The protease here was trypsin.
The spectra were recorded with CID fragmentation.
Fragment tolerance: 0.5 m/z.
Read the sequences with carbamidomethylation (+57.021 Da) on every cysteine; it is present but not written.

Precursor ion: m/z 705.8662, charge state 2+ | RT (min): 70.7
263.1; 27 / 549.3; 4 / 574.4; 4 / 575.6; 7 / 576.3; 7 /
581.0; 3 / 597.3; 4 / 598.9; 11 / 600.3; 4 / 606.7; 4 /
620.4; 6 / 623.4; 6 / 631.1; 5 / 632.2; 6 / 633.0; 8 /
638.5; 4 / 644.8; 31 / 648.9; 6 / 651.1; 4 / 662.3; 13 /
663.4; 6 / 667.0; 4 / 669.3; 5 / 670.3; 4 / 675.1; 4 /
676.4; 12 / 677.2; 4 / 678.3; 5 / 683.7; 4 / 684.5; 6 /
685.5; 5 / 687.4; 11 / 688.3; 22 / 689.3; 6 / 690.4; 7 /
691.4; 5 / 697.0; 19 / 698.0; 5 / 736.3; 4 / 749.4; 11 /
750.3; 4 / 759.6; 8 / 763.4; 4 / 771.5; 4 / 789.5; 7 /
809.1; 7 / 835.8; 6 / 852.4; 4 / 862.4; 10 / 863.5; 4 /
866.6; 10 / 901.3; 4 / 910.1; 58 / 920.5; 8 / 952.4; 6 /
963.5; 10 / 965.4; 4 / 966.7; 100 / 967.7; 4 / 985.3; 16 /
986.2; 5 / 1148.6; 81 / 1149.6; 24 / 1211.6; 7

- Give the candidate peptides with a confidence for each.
  KFTGEVSLTGQPF
Confidence: 98%
Lower-ranked matches: none found

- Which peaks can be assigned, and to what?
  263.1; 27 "y2" / 549.3; 4 "y5" / 574.4; 4 "?" / 575.6; 7 "?" / 576.3; 7 "?" /
581.0; 3 "?" / 597.3; 4 "?" / 598.9; 11 "?" / 600.3; 4 "?" / 606.7; 4 "?" /
620.4; 6 "?" / 623.4; 6 "?" / 631.1; 5 "?" / 632.2; 6 "?" / 633.0; 8 "?" /
638.5; 4 "?" / 644.8; 31 "?" / 648.9; 6 "?" / 651.1; 4 "?" / 662.3; 13 "y6 or b6" /
663.4; 6 "?" / 667.0; 4 "?" / 669.3; 5 "?" / 670.3; 4 "?" / 675.1; 4 "?" /
676.4; 12 "?" / 677.2; 4 "?" / 678.3; 5 "?" / 683.7; 4 "?" / 684.5; 6 "?" /
685.5; 5 "?" / 687.4; 11 "?" / 688.3; 22 "?" / 689.3; 6 "?" / 690.4; 7 "?" /
691.4; 5 "?" / 697.0; 19 "prec-H2O^2+" / 698.0; 5 "?" / 736.3; 4 "?" / 749.4; 11 "y7 or b7" /
750.3; 4 "?" / 759.6; 8 "?" / 763.4; 4 "?" / 771.5; 4 "?" / 789.5; 7 "?" /
809.1; 7 "?" / 835.8; 6 "?" / 852.4; 4 "?" / 862.4; 10 "b8" / 863.5; 4 "b8 13C" /
866.6; 10 "?" / 901.3; 4 "?" / 910.1; 58 "?" / 920.5; 8 "?" / 952.4; 6 "?" /
963.5; 10 "b9" / 965.4; 4 "?" / 966.7; 100 "?" / 967.7; 4 "?" / 985.3; 16 "?" /
986.2; 5 "?" / 1148.6; 81 "b11" / 1149.6; 24 "b11 13C" / 1211.6; 7 "?"

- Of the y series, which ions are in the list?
  y2 and y5.

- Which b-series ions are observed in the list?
  b8, b9 and b11.